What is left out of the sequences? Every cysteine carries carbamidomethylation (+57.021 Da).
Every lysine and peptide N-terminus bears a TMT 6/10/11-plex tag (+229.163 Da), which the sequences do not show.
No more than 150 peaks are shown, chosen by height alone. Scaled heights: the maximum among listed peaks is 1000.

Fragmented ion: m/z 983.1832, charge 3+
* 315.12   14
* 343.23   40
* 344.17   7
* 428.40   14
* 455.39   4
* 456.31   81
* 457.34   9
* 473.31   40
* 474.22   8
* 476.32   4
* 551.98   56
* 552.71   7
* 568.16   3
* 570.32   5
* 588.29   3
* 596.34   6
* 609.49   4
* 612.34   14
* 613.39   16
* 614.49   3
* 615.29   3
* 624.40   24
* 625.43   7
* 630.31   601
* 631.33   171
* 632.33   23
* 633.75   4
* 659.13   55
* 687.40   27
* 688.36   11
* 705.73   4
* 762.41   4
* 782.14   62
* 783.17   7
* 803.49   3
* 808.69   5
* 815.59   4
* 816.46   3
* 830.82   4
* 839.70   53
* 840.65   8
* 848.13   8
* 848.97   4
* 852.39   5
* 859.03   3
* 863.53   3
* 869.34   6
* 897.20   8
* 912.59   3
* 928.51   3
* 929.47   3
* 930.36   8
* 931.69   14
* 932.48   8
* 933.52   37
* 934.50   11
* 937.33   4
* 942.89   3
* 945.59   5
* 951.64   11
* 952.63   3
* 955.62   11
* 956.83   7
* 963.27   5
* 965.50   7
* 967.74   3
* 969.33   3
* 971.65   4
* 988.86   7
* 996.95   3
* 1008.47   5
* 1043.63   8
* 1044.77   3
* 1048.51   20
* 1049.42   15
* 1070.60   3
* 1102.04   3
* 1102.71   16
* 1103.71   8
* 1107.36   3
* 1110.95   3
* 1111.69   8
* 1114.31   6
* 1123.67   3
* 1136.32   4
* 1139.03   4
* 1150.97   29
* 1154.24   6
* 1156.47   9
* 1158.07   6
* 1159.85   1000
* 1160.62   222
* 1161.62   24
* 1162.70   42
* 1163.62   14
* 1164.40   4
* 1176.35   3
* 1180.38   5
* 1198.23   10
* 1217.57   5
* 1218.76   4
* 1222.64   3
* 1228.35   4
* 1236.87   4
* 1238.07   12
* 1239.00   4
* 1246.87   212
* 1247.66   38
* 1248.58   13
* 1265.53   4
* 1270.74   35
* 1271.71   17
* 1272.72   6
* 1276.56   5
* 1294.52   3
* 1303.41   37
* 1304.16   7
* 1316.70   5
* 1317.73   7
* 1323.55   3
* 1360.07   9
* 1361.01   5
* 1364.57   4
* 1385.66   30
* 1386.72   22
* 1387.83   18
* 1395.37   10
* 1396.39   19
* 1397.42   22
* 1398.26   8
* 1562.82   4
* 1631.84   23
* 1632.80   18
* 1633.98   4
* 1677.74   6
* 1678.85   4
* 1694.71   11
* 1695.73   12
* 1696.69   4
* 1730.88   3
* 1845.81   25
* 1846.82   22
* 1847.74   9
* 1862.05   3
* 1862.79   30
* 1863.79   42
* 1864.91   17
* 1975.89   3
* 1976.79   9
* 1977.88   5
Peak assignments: 1159.85 -> b17(2+), 630.31 -> y6, 1246.87 -> y21(2+), 631.33 -> y6 13C, 456.31 -> b2, 782.14 -> y12(2+), 551.98 -> y8(2+), 839.70 -> y13(2+), 1162.70 -> y19(2+), 343.23 -> b1, 1303.41 -> y22(2+), 1270.74 -> b10, 1385.66 -> b11, 1845.81 -> b15, 624.40 -> b4, 1631.84 -> b13, 1386.72 -> b11 13C, 1846.82 -> b15 13C, 1632.80 -> b13 13C, 1271.71 -> b10 13C, 457.34 -> b2 13C, 625.43 -> b4 13C
ID: LLPAPSFSLDDMDVDKDPGGMLR (99%)
Calculated mass: 2946.5237 Da
Share of listed intensity explained: 66%
Neutral mass: 2946.528 Da

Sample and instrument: The sample was sourced from Homo sapiens. The sample: fraction: 17. Proteolysis was carried out with trypsin. Data were collected with CID fragmentation on Orbitrap Fusion Lumos. Low-resolution MS/MS; allow 0.5 m/z on fragment masses.